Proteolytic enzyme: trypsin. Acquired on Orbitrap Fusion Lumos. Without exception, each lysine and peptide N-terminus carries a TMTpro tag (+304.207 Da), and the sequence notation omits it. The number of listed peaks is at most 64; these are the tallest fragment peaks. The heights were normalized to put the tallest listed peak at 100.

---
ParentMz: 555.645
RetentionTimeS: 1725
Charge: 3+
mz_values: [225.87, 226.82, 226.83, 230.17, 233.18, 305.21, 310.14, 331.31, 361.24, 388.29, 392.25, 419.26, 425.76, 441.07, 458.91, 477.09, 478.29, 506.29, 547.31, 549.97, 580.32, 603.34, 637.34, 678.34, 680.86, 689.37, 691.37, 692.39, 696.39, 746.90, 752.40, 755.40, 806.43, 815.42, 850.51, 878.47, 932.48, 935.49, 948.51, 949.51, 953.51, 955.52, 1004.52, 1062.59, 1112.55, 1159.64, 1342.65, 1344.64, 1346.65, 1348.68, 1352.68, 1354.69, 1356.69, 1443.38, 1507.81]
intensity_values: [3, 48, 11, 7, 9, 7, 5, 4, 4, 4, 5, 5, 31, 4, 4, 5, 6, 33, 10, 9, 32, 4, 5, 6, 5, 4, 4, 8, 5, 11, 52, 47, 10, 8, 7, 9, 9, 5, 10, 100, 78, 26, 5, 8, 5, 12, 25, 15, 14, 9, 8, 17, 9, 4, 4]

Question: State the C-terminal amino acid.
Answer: Arginine [R].

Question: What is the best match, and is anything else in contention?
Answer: SNPPDEKNR (confidence 99%)

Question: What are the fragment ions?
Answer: y3²⁺ at 361.24 | y4 at 850.51 | y4²⁺ at 425.76 | y6 at 1062.59 | y7 at 1159.64 | y7²⁺ at 580.32 | y8²⁺ at 637.34 | b1 at 392.25 | b2 at 506.29 | b3 at 603.34 | b5 at 815.42 | y5-NH3 at 948.51 | a2 at 478.29 | precursor-NH3³⁺ at 549.97 | int(PPD) at 310.14 | whole tag at 305.21

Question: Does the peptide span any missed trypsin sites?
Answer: Missed cleavage count: 1; located after K7.

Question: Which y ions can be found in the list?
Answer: y3, y4, y6, y7 and y8.